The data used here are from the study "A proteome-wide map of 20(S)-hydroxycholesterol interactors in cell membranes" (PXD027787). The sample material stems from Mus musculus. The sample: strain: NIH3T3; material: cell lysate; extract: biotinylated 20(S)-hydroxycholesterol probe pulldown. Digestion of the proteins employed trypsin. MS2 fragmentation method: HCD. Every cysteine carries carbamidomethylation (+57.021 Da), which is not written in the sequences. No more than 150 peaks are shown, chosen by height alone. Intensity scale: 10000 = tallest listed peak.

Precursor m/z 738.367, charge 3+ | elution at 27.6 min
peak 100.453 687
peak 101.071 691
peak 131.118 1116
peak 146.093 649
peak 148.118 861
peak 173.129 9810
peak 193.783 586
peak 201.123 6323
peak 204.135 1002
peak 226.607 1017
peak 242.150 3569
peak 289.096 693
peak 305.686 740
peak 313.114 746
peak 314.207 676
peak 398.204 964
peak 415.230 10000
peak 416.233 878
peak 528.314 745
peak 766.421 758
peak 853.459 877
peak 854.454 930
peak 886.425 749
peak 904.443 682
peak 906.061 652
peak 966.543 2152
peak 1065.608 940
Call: SILQCSENSEVISHTIPNGK (0.99)
Modifications: only the fixed ones
Chemical formula: C92H153N27O34S
Protein: Sodium/myo-inositol cotransporter (Slc5a3, Q9JKZ2)
Position in protein: 571-590
Species: Mus musculus
Measured neutral mass: 2212.079 Da
Order taken from the database: S1-I2, C5-E10, H14-T15, P17-N18, G19-K20
Explained peaks: 204.135: y2 +GK | 415.230: y4 +PN | 528.314: y5 +I | 766.421: y7 +HT | 853.459: y8 +S | 966.543: y9 +I | 1065.608: y10 +V | 886.425: y16++ | 201.123: b2 +SI | 314.207: b3 +L | 398.204: y4-NH3 | 173.129: a2 | 242.150: int LQ | 289.096: int QC | 101.071: imm. Q | 416.233: y4 iso1